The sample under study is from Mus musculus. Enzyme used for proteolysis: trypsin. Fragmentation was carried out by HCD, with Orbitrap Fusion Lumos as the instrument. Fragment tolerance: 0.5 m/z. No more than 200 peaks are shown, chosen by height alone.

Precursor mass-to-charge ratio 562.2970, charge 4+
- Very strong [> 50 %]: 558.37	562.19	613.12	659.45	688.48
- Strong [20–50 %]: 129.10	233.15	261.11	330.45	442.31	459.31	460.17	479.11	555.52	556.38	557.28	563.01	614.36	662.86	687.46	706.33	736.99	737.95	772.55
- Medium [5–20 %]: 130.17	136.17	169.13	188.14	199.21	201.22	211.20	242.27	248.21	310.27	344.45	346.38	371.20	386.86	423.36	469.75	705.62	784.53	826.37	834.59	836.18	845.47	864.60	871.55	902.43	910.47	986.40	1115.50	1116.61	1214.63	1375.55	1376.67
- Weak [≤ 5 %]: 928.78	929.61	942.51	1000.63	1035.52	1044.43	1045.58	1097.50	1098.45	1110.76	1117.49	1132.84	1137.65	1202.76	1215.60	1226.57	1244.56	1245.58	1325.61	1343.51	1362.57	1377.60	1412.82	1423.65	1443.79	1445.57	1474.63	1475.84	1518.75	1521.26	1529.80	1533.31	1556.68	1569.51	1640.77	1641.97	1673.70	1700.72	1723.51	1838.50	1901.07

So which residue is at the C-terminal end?
Lysine (K).

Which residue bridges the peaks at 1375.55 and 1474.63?
The distance between the peaks is 99.08, which fits the residue mass of valine (V), 99.07.

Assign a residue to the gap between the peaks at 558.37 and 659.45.
Taking the difference yields 101.08, in agreement with threonine (T), residue mass 101.05.

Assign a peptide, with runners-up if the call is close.
MEEEIRQQSDEVLTVIKAK - 99%

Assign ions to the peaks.
y1-18 129.10; y2-17 201.22; a2 233.15; b2 261.11; y6^2+ 330.45; y3 346.38; y7^2+ 386.86; y4-17 442.31; y4 459.31; b9-18^2+ 557.28; y5 558.37; y6 659.45; y17^3+ 662.86; b11^2+ 688.48; y7 772.55; y15^2+ 864.60; y8 871.55; y9 1000.63; b8 1044.43; b8 iso1 1045.58; y11 1202.76; b11 1375.55; b11 iso1 1376.67; b12 1474.63

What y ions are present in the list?
y3, y4, y5, y6, y7, y8, y9, y11, y15 and y17.

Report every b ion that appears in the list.
b2, b8, b11 and b12.

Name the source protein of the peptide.
Spondin-1 (Spon1, Q8VCC9), residues 268 to 286 (other genes whose proteins hold it: 1).